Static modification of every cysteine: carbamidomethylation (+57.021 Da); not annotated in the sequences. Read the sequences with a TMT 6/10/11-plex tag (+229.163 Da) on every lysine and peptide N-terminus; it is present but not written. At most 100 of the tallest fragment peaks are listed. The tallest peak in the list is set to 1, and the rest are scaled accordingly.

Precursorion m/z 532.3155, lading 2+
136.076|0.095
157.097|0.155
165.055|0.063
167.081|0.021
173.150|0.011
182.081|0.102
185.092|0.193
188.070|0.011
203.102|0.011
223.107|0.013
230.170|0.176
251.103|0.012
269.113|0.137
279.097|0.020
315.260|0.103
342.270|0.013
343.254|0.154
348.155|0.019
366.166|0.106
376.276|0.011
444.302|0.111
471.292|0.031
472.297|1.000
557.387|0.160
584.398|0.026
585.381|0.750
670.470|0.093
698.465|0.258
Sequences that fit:
  IELLPSY	secure
Mods: only the fixed ones | Calculated mass: 1062.6164 Da | Precursor mass error: +0.0 ppm | Share of listed intensity explained: 95% | Backbone bonds with an ion: 6 of 6 | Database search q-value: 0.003 | From protein: Sodium-dependent phosphate transport protein 2B (SLC34A2, O95436) | Measured neutral mass: 1062.616 Da | Order not fixed by the main ion series: none
Fragment matches: 182.08 (y1 +Y), 269.11 (y2 +S), 366.17 (y3 +P), 343.25 (b1 +I), 472.30 (b2 +E), 585.38 (b3 +L), 698.47 (b4 +L), 251.10 (y2-H2O), 348.16 (y3-H2O), 315.26 (a1), 444.30 (a2), 557.39 (a3), 670.47 (a4), 157.10 (int. PS-CO), 167.08 (int. PS-H2O), 185.09 (int. PS), 136.08 (imm Y), 230.17 (whole tag)

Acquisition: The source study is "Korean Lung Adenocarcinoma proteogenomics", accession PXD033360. The sample is from Homo sapiens. The sample: material: lung tissue; clinical group: never-smoker lung adenocarcinoma without EGFR or ALK alteration; extract: tryptic peptides, high-pH reversed-phase fraction, global proteome; fraction: 5. The protease used was trypsin. Instrument: Q Exactive (fragmentation by HCD).